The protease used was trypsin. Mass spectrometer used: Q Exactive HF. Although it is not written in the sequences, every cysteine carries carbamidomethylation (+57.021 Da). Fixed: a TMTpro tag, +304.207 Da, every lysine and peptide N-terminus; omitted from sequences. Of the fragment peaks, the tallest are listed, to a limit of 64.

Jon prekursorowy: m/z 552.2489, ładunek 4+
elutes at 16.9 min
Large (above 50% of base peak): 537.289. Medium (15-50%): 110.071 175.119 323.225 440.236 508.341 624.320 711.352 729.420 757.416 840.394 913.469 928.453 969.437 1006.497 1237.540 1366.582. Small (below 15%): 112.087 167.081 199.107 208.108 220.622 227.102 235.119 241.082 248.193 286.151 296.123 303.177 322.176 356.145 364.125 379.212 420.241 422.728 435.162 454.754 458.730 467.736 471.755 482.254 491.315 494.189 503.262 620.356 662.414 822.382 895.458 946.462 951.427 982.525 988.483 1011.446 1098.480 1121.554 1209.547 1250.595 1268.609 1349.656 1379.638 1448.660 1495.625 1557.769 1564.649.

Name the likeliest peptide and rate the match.
VSEHSS[+79.9663]PEEESSPHQR
Estimated probability: 0.90
Runners-up: VSEHS[+79.9663]SPEEESSPHQR (0.05)
Same sequence; the site is what is uncertain.

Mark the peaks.
y1	175.12
y2	303.18
y3	440.24
y3++	220.62
y4	537.29
y5	624.32
y6	711.35
y7	840.39
y8	969.44
y9	1098.48
b2	491.32
b3	620.36
b4	757.42
b4++	379.21
b5++	422.73
b6	1011.45
b8	1237.54
b9	1366.58
b10	1495.63
y2-NH3	286.15
y7-H2O	822.38
y8-H2O	951.43
b6-H3PO4	913.47
b9-H3PO4	1268.61
b11-H2O	1564.65
a4	729.42
a8	1209.55
internal PE-CO	199.11
internal PE	227.10
internal PH	235.12
internal PEE	356.15
immonium H	110.07
immonium R-NH3	112.09